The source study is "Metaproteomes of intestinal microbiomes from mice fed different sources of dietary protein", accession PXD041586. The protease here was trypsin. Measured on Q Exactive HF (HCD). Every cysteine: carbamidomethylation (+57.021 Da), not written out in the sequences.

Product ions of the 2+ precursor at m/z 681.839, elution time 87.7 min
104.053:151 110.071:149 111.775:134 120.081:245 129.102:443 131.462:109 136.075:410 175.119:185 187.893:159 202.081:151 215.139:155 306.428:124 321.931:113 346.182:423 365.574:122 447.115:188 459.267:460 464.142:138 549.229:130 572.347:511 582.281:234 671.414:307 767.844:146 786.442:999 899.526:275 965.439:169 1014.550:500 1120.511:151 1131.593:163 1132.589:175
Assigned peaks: y1 (175.119), y4 (346.182), y5 (459.267), y6 (572.347), y7 (671.414), y8 (786.442), y9 (899.526), y10 (1014.550), b2 (202.081), b4 (464.142), b4-NH3 (447.115), Imm-M (104.053)
Call: SNM[Oxidation]DIDVILGGGR - very strong
Mods: oxidation on M3 | Elemental formula: C55H95N17O21S | Explained intensity: 56% | Backbone bonds with an ion: 9 of 12 | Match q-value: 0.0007